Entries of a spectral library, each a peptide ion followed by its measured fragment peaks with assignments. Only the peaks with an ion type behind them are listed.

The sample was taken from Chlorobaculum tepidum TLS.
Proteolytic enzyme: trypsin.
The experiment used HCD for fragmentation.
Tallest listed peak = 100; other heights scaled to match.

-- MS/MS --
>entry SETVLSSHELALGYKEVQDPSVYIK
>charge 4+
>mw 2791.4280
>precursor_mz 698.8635
183.112   12 = internal-TV-H2O
185.091   12 = internal-PS
189.087   95 = a2
201.123   39 = internal-TV
215.139   24 = internal-EL-CO
217.082   81 = b2
225.123   17 = internal-EL-H2O
243.135   13 = internal-EL
260.196   22 = y2
300.119   40 = b3-H2O
314.206   14 = internal-TVL
318.130   25 = b3
399.188   26 = b4-H2O
423.260   27 = y3
447.223   20 = internal-PSVY
706.413   100 = y6
792.753   29 = y21+++
821.445   17 = y7
859.460   14 = y23+++
912.006   18 = y16++
949.499   28 = y8
976.520   26 = y17++
1048.560   27 = y9
1132.081   22 = y20++
1154.583   14 = b11
1177.609   36 = y10
Reliability: 99%